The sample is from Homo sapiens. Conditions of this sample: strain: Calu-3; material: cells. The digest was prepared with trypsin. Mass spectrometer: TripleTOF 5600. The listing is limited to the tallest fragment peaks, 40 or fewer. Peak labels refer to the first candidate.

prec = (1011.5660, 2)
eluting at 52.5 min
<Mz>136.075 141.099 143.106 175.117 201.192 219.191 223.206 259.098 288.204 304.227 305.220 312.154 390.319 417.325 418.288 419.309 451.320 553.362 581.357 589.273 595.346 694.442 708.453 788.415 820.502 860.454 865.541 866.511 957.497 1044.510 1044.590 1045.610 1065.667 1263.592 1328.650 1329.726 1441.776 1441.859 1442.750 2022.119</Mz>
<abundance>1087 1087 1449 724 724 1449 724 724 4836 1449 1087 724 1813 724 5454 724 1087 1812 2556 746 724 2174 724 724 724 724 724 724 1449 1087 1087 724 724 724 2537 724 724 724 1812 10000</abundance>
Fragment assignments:
175.117 y1
288.204 y2
860.454 y8
957.497 y9
1441.776 y14
418.288 b1
581.357 b2
694.442 b3
553.362 a2
2022.119 parent
136.075 imm. Y
Putative peptide: [iTRAQ8plex]-LYIGNLSPAVTADDLR
Conf.: 90%
Next best: none close
Chemical formula: C83[13C]7H148N23[15N]O28
Mass error: +3.7 ppm
Explained intensity: 52%
Bonds covered: 7 of 15
Protein: Insulin-like growth factor 2 mRNA-binding protein 2 (IGF2BP2, Q9Y6M1)
Location: 5-20
Stretches of unproven order: G4-S7, A9-D14